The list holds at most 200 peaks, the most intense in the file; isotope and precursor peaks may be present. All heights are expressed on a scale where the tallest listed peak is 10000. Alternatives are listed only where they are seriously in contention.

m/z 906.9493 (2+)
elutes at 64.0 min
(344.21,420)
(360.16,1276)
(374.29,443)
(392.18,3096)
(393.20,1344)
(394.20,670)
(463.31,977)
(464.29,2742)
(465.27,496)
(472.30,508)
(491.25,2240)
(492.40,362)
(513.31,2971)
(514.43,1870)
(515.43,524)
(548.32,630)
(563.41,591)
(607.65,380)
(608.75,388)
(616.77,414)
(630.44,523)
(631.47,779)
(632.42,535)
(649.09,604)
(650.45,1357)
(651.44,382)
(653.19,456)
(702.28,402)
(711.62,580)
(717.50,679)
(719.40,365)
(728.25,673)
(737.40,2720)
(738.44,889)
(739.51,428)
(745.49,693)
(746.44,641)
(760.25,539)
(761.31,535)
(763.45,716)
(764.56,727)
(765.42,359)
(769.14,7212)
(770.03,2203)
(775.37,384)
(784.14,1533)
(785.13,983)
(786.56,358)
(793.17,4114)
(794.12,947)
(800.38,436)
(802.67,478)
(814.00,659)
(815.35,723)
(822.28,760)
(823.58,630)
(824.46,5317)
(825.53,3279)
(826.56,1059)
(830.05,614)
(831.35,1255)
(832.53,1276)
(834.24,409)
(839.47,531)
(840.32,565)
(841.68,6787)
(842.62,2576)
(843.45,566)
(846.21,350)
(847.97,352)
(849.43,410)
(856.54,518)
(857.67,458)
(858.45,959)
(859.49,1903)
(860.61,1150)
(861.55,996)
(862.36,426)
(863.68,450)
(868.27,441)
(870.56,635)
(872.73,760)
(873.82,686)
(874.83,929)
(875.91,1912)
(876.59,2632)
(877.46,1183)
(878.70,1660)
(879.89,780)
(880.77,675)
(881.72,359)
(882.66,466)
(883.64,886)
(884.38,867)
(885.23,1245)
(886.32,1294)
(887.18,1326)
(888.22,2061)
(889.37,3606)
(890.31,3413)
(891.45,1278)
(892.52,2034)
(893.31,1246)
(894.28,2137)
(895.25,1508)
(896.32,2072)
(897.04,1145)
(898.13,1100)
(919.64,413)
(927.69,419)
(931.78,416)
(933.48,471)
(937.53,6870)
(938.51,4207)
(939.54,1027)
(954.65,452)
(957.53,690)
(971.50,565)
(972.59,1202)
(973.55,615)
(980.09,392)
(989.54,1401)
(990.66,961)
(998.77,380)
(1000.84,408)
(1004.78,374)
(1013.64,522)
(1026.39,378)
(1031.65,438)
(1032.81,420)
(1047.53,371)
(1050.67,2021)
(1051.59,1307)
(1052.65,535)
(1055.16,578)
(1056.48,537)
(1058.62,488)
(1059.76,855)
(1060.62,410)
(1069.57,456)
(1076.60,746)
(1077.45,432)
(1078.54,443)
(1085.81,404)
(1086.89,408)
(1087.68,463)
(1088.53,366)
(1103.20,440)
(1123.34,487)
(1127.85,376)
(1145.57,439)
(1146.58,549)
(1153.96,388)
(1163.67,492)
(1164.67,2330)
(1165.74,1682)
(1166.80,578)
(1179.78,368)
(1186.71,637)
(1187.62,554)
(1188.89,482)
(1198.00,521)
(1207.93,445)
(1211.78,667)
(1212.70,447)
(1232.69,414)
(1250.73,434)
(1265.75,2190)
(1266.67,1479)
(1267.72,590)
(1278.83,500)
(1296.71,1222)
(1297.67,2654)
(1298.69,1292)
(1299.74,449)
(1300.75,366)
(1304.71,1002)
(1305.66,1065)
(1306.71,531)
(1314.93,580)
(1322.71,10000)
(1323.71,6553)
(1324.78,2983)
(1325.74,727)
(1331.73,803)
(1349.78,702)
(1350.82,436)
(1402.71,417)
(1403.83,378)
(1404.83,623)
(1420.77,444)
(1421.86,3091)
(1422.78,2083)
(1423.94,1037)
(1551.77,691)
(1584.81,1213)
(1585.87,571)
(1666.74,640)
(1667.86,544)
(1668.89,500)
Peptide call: MPYVGTNILSSSVAMDK
Match probability: 0.99
Monoisotopic mass: 1811.8798 Da
Error: +2.4 ppm
Intensity explained: 47%
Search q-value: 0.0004
Order taken from the database: D16-K17
Ion assignments:
- y3, 393.20
- y4, 464.29
- y5, 563.41
- y6, 650.45
- y7, 737.40
- y8, 824.46
- y9, 937.53
- y10, 1050.67
- y11, 1164.67
- y12, 1265.75
- y13, 1322.71
- y14, 1421.86
- y15, 1584.81
- y15++, 793.17
- y16++, 841.68
- b3, 392.18
- b4, 491.25
- b5, 548.32
- b7, 763.45
- b8, 876.59
- b9, 989.54
- b10, 1076.60
- b11, 1163.67
- b12, 1250.73
- b13, 1349.78
- b14, 1420.77
- b15, 1551.77
- y7-H2O, 719.40
- y13-H2O, 1304.71
- y13-NH3, 1305.66
- b3-H2O, 374.29
- b7-H2O, 745.49
- b8-H2O, 858.45
- b8-NH3, 859.49
- b9-NH3, 972.59
- b10-H2O, 1058.62
- b12-H2O, 1232.69
- b13-H2O, 1331.73
- a4, 463.31
- y4 M+1, 465.27
- b4 M+1, 492.40
- y6 M+1, 651.44
- y7 M+1, 738.44
- y8 M+1, 825.53
- b8-NH3 M+1, 860.61
- b8 M+1, 877.46
- y9 M+1, 938.51
- b9-NH3 M+1, 973.55
- b9 M+1, 990.66
- y10 M+1, 1051.59
- b10 M+1, 1077.45
- y11 M+1, 1165.74
- y12 M+1, 1266.67
- y13-NH3 M+1, 1306.71
- y13 M+1, 1323.71
- b13 M+1, 1350.82
- y14 M+1, 1422.78
- y15 M+1, 1585.87

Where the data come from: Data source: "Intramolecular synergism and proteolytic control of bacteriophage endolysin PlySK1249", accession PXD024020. Species in the dataset: Streptococcus agalactiae FSL S3-026 and Streptococcus dysgalactiae subsp. equisimilis SK1249. The study examines how the multidomain architecture of the Streptococcus dysgalactiae phage endolysin PlySK1249 (amidase, LysM binding and CHAP endopeptidase domains) contributes to lysis and how host cell wall proteases cleave it. LC-MS/MS was used for three purposes: peptidoglycan digests from the full enzyme and truncated constructs, gel bands of proteolysed endolysin, and size-exclusion fractions of a cell wall protein extract, to identify the proteases. Peptidoglycan digests were filtered (5 kDa) and C18-desalted; gel bands and FASP-digested fractions were trypsin-digested. Nano-LC C18 reversed phase, data-dependent HCD on Q Exactive Plus or Orbitrap Fusion. The enzyme used for digestion was trypsin. Fragment tolerance: 0.5 m/z.